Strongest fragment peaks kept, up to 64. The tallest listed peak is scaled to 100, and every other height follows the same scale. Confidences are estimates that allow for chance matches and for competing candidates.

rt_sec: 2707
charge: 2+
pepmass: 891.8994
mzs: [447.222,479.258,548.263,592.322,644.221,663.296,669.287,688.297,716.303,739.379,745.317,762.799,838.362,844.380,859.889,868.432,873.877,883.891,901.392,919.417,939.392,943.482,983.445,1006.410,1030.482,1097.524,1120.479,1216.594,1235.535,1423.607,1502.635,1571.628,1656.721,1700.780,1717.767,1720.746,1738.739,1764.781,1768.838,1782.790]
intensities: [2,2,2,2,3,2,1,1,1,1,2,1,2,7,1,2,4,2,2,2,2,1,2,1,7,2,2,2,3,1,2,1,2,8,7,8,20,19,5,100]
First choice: VIEHIM(ox)EDLDTNADK plus an aluminium ion in place of three protons (+23.958 Da), site not determined - 0.40
Observed mass: 1781.784 Da
Annotated peaks:
ion	m/z
y4	447.222
y5	548.263
y6	663.296
b4	479.258
b6	739.379
b7	868.432
b9	1120.479
b10	1235.535
prec-CH4SO 2+	859.889
prec	1782.790

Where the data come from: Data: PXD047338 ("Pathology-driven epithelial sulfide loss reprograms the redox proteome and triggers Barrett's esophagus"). This one is from Homo sapiens. Experimental condition: material: esophageal biopsy. Proteins were subjected to digestion with trypsin. These spectra were measured on timsTOF Pro 2.